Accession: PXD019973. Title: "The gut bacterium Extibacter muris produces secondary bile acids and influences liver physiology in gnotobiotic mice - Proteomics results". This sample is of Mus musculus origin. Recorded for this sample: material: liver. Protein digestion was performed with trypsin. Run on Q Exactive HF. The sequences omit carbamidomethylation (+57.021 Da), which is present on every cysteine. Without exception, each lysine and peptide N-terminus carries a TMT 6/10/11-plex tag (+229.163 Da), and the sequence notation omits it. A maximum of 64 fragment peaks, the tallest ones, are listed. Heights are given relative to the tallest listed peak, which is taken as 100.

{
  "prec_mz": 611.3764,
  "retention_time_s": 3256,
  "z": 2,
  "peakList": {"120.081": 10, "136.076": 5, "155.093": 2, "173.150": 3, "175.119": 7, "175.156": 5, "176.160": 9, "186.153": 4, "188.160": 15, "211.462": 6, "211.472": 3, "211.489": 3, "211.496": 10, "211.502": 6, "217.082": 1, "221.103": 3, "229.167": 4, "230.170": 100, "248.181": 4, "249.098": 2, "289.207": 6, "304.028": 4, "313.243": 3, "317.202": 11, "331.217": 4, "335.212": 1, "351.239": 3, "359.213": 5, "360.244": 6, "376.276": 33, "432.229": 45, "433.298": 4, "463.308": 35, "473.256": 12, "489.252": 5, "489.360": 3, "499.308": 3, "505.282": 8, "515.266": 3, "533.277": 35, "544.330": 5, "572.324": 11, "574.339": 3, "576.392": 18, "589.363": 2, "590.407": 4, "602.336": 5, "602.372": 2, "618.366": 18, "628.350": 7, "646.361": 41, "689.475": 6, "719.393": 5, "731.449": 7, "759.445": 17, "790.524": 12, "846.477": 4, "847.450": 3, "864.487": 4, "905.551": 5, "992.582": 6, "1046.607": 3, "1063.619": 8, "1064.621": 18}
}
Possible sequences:
1) SDTLISK 99%
Mods: only the fixed ones | Theoretical neutral mass: 1220.7382 Da | Bond coverage: 6 of 6 | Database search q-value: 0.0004 | From protein: Alpha-2-macroglobulin receptor-associated protein (Lrpap1, P55302) | Location: 217-223 | Protein's organism: Mus musculus | Precursor neutral mass: 1220.738 Da | Stretches of unproven order: none
Fragment matches:
y1+ 376.276
y2+ 463.308
y3+ 576.392
y4+ 689.475
y5+ 790.524
y6+ 905.551
b1+ 317.202
b2+ 432.229
b3+ 533.277
b4+ 646.361
b5+ 759.445
b6+ 846.477
b3-H2O+ 515.266
b4-H2O+ 628.350
a1+ 289.207
a3+ 505.282
a4+ 618.366
a5+ 731.449
precursor-H2O++ 602.372
int(DT) 217.082
cleaved tag 230.170